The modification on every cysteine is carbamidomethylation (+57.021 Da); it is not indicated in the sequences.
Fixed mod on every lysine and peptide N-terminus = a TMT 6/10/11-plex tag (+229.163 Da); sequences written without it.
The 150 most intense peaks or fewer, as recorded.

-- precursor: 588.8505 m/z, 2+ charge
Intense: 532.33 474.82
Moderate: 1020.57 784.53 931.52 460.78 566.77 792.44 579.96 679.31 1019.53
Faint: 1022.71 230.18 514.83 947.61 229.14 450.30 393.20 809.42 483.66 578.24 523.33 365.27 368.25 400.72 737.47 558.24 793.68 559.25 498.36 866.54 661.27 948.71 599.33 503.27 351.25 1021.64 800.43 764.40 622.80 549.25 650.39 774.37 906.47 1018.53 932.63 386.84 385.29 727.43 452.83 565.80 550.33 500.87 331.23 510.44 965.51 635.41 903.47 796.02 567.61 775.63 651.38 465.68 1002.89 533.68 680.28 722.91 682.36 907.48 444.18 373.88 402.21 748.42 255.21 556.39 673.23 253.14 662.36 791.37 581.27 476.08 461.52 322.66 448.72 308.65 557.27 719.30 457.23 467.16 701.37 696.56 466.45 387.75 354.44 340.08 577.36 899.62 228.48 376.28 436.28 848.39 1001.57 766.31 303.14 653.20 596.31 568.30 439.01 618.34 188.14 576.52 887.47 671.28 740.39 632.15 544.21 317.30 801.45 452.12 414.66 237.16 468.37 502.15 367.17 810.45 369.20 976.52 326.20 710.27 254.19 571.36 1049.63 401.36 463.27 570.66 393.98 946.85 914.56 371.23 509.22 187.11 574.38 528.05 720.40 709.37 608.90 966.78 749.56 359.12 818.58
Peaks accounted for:
  229.14 y2
  385.29 y3
  498.36 y4
  599.33 y5
  784.53 y7
  393.20 b1
  450.30 b2
  578.24 b3
  679.31 b4
  792.44 b5
  474.82 b6 2+
  368.25 y3-NH3
  661.27 b4-H2O
  774.37 b5-H2O
  931.52 b6-NH3
  365.27 a1
  764.40 a5
  579.96 prec-H2O 2+
  369.20 y3-NH3 isotope
  680.28 b4 isotope
  932.63 b6-NH3 isotope
Potential peptides:
* YGQTIRPI (99%)
Molecular formula: C51[13C]4H90N13[15N]O14; Calculated mass: 1175.6865 Da; Intensity explained: 39%; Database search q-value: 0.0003; Taxon: Homo sapiens; Termini: one end was not made by the enzyme; Order not fixed by the main ion series: P7-I8

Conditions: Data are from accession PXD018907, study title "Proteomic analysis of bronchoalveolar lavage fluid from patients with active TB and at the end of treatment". Sample species: Homo sapiens. Sample conditions: material: bronchoalveolar lavage fluid supernatant; mixed groups: active TB pretreatment and end of treatment in one TMT set; extract: albumin and IgG depleted, C18 StageTip fractionated peptides; fraction: fraction 4. The protease here was trypsin. Recorded with CID fragmentation (instrument: Orbitrap Fusion Lumos). Fragments were measured at unit resolution, so match them within 0.5 m/z.